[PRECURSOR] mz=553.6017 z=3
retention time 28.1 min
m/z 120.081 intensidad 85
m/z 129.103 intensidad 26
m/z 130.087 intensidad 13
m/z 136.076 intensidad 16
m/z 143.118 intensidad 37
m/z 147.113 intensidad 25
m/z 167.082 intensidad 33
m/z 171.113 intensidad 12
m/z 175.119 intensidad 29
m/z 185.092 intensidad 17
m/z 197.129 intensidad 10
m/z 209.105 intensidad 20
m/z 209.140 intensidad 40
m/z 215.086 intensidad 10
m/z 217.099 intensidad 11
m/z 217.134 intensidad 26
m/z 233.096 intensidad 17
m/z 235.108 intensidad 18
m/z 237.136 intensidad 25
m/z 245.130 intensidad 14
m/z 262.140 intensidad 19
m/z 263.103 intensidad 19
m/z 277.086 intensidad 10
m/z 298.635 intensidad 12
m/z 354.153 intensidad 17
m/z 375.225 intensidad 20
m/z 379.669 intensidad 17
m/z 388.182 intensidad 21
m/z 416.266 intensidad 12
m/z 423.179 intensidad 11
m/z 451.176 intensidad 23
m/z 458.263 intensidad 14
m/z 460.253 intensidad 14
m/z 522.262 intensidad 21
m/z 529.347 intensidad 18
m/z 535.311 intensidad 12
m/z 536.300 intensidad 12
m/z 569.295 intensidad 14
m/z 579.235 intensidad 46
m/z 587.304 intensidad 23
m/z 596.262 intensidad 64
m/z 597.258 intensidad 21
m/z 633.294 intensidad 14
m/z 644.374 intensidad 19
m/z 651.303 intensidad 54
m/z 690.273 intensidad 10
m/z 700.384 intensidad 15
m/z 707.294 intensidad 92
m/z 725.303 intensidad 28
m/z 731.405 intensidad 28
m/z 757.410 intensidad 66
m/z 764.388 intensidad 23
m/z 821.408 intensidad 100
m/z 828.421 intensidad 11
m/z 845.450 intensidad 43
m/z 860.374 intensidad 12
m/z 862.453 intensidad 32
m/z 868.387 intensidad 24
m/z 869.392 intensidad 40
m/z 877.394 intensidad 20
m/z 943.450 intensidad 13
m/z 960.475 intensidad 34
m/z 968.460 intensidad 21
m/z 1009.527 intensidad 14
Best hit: EMAHQQIGIEM[+15.9949]LDK
ID confidence: confident
Competing matches: none close
Elemental formula: C69H115N19O24S2; Theoretical neutral mass: 1657.7804 Da; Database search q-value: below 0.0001; Source protein: Translation initiation factor IF-3 (infC, A0A6L9JIN9); Precursor neutral mass: 1657.783 Da; Order taken from the database: E1-Q6
Explained peaks: 129.103 (y1-H2O), 130.087 (y1-NH3), 147.113 (y1), 233.096 (a2), 262.140 (y2), 354.153 (b6-H2O(2+)), 375.225 (y3), 451.176 (b4-H2O), 458.263 (y4-CH4SO), 522.262 (y4), 579.235 (b5-H2O), 587.304 (y5-CH4SO), 633.294 (y5-H2O), 651.303 (y5), 700.384 (y6-CH4SO), 707.294 (b6-H2O), 725.303 (b6), 757.410 (y7-CH4SO), 764.388 (y6), 821.408 (y7), 877.394 (b8-H2O)
Likely interfering peptide: FDNSDIQLR [z=2] - 175.119 (y1), 263.103 (b2), 416.266 (y3), 529.347 (y4), 644.374 (y5), 731.405 (y6), 845.450 (y7), 960.475 (y8)

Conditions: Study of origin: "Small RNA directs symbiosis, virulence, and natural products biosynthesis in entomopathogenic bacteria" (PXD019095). Sample origin: Photorhabdus laumondii. Digestion protease: trypsin. Spectra from Q Exactive.